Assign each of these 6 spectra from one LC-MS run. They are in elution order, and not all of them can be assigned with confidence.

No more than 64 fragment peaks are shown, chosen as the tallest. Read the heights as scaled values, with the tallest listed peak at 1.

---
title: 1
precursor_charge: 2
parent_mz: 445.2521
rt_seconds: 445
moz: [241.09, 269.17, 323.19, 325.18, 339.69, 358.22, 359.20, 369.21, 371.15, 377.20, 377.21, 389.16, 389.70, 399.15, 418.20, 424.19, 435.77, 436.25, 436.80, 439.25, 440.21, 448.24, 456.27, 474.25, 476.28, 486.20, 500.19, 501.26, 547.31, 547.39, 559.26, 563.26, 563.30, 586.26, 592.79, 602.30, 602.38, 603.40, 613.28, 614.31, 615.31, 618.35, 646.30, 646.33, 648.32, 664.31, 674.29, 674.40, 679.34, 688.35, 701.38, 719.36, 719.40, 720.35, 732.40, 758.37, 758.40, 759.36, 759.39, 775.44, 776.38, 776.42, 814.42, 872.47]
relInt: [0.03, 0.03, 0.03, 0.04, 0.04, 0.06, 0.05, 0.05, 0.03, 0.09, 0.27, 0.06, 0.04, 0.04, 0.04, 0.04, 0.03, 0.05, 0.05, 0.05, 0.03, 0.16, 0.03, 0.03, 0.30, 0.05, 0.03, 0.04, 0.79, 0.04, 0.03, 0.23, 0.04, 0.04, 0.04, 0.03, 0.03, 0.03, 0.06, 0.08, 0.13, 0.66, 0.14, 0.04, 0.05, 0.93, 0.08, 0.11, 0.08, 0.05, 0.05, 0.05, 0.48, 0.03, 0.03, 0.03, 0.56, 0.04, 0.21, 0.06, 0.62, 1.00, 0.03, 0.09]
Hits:
  LGTAAVTSR[+14.0157] - 80%
Peak labels:
325.18	b4-H2O
359.20	y3-H2O
377.21	y3
436.25	prec-H2O++
476.28	y4
547.31	y5
618.35	y6
701.38	b8
719.40	y7
758.40	y8-H2O
759.39	y8-NH3
776.42	y8

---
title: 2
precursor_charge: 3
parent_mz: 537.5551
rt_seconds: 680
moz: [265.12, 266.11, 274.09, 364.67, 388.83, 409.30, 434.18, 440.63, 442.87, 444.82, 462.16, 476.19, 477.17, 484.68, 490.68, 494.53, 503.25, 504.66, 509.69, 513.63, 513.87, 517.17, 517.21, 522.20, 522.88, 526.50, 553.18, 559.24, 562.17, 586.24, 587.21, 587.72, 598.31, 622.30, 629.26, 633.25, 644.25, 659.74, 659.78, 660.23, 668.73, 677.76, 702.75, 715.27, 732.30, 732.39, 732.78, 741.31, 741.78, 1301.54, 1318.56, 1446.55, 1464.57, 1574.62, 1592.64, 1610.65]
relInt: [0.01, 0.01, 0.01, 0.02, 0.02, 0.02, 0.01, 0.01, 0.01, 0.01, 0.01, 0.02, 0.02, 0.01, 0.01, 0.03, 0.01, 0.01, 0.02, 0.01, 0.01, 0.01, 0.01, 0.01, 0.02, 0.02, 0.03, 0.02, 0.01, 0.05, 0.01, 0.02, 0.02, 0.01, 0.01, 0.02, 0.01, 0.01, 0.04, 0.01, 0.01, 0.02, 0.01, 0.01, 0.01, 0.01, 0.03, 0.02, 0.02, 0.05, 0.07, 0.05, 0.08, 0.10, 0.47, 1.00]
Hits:
  EYFGETNEDVNKK + a calcium ion in place of two protons (+37.947 Da) (site open) - 40%
Peak labels:
265.12	a2
586.24	y10++
659.78	y11++
732.30	y12-H2O++
732.39	y6
732.78	b12++
741.31	y12++
1301.54	y11-NH3
1318.56	y11
1446.55	b12-H2O
1464.57	b12

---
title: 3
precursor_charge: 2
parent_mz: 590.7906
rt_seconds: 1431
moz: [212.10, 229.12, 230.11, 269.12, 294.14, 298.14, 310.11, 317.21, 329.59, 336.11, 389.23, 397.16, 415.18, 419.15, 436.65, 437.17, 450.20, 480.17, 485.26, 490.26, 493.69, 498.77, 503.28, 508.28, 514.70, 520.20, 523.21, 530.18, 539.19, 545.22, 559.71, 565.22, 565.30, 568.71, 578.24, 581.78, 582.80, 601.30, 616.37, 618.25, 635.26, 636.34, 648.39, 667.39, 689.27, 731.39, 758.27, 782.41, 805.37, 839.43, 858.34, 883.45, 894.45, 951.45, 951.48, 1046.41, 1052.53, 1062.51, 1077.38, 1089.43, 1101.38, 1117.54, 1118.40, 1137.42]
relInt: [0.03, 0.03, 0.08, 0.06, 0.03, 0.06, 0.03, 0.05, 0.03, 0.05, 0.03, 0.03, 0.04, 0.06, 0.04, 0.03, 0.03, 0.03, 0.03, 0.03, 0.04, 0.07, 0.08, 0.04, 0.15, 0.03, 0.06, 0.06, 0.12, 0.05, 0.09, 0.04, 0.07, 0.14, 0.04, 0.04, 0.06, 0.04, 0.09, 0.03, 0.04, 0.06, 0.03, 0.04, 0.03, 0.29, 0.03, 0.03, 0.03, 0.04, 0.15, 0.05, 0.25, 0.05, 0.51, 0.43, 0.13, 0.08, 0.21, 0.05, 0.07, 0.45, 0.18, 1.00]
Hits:
  [+57.0215]-ATGYDLEGVAK - 85%
Peak labels:
230.11	b2
317.21	y3
415.18	internal DLEG
437.17	internal TGYD
450.20	b4
503.28	y5
565.22	b5
581.78	prec-H2O++
616.37	y6
731.39	y7
894.45	y8
951.48	y9
1052.53	y10

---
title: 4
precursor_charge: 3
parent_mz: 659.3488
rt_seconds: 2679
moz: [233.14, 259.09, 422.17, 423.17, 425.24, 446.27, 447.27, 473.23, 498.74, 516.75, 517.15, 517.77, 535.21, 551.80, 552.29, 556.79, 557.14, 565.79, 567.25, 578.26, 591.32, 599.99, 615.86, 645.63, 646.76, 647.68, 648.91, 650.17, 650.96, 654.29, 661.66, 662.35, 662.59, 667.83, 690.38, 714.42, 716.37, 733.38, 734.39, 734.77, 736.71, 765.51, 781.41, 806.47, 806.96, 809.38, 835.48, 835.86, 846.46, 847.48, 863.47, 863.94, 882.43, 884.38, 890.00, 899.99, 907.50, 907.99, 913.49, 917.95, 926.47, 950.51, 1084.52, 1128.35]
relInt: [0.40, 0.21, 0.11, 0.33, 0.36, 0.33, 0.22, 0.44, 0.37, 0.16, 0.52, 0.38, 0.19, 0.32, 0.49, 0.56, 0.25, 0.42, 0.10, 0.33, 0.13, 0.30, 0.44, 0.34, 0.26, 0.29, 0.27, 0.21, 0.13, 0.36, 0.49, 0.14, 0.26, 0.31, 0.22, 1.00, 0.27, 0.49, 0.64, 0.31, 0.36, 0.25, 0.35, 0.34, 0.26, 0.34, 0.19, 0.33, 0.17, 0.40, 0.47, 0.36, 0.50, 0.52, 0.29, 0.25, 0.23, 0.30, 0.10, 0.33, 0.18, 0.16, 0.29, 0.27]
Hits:
  [+57.0215]-YSNGEPVKVVIADTTIGR - 20%
  YSNGEPVK[+57.0215]VVIADTTIGR - 10%
  YSNGE[+57.0215]PVKVVIADTTIGR - 10%
Peak labels, assuming the first:
422.17	b3
446.27	y4
556.79	b10-H2O++
565.79	b10++
662.35	y6
733.38	y7
846.46	y8
863.94	b16-H2O++

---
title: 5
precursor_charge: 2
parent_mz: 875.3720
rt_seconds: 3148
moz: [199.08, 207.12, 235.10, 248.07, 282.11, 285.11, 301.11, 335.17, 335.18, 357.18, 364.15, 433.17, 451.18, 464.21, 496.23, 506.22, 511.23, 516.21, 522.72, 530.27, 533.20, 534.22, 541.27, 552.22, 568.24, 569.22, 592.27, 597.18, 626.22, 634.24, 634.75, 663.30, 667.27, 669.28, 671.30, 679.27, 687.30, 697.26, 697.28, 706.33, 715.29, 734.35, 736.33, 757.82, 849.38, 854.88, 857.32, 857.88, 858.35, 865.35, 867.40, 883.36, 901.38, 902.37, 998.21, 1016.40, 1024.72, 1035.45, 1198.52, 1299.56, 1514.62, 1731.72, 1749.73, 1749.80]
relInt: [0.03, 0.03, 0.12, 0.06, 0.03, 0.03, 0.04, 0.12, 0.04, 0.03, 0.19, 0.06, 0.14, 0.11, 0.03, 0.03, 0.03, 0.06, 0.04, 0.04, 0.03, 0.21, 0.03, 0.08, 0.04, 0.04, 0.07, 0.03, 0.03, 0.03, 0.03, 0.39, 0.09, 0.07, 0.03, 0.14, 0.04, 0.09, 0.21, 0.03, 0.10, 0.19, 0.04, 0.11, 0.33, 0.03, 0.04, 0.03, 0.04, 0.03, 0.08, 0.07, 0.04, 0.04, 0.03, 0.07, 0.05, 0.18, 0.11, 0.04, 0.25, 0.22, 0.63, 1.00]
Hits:
  SFQ[+0.9840]STYWDAAQEGMK - 98%
Peak labels:
335.18	y3
364.15	b3
433.17	b4-H2O
451.18	b4
464.21	y4
534.22	b5-H2O
552.22	b5
592.27	y5
663.30	y6
697.28	b6-H2O
715.29	b6
734.35	y7
849.38	y8
883.36	b7-H2O
901.38	b7
902.37	b7 iso1
1016.40	b8
1035.45	y9
1198.52	y10
1299.56	y11
1749.73	prec

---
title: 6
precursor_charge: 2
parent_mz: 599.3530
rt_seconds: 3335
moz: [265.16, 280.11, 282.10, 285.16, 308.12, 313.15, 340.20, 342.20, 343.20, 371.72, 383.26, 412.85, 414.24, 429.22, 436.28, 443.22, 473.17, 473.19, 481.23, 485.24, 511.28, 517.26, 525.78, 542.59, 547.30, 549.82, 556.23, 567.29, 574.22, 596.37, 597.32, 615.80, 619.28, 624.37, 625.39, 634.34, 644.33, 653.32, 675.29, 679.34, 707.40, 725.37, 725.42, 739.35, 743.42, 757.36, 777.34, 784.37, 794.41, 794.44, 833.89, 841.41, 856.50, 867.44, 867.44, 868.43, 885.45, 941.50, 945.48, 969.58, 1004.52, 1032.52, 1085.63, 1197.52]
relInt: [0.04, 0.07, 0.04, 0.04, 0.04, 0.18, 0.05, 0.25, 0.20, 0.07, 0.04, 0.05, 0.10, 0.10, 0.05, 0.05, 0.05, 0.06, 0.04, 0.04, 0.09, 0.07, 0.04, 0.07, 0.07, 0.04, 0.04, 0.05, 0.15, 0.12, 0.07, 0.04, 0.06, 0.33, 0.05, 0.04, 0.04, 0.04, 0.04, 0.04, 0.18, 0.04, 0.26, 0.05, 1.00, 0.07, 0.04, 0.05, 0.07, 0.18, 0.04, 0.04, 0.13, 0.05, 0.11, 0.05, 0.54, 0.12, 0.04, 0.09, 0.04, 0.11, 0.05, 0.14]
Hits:
  IDIIPVVEATK - 70%
Peak labels:
342.20	b3
547.30	y5
597.32	internal PVVEAT
725.42	y7-H2O
743.42	y7
856.50	y8
969.58	y9

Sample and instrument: Protein digestion was performed with trypsin.